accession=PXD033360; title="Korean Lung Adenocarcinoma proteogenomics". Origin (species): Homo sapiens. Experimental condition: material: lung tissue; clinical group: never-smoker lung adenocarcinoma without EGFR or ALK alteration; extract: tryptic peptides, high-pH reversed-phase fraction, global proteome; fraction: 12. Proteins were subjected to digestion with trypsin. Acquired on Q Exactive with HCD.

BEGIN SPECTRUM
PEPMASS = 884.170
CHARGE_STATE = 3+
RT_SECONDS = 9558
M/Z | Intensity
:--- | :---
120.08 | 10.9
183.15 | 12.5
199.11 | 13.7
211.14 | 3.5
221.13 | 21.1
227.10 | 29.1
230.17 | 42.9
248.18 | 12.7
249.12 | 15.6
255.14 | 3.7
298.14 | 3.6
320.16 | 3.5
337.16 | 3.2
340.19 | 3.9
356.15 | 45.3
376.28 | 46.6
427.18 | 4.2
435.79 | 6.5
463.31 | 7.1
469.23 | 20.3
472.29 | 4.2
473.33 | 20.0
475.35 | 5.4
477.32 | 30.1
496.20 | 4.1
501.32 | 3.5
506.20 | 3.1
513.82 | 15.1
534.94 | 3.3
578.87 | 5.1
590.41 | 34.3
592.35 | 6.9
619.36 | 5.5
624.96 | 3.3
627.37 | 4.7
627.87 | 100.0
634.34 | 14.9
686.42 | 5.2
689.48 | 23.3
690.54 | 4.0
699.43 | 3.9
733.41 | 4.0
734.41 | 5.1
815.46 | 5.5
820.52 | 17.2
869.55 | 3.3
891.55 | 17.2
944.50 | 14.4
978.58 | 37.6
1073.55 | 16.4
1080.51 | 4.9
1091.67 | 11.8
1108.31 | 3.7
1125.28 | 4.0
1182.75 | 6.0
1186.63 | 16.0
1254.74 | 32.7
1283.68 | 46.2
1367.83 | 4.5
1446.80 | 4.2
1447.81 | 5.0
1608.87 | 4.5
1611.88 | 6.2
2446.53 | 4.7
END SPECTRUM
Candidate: [+229.1629]-RTLQGLQLDLPLEEETLSLPR
Confidence in the match: 90%
Modified residues: a TMT 6/10/11-plex tag on the N-terminus | Formula: C114[13C]4H201N30[15N]O37 | Monoisotopic mass: 2649.4904 Da | Share of listed intensity explained: 38% | Backbone bonds with an ion: 9 of 20 | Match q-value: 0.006 | Precursor neutral mass: 2649.488 Da | Order taken from the database: R1-Q7, L8-D9, T16-L17, S18-R21
Annotation: y4 472.29, y6 686.42, y7 815.46, y8 944.50, y9 1073.55, y10 1186.63, y11 1283.68, b7++ 513.82, b9 1254.74, b9++ 627.87, b10 1367.83, y2-NH3 255.14, b9-NH3++ 619.36, internal PLE 340.19, internal PLEE 469.23, intact tag 230.17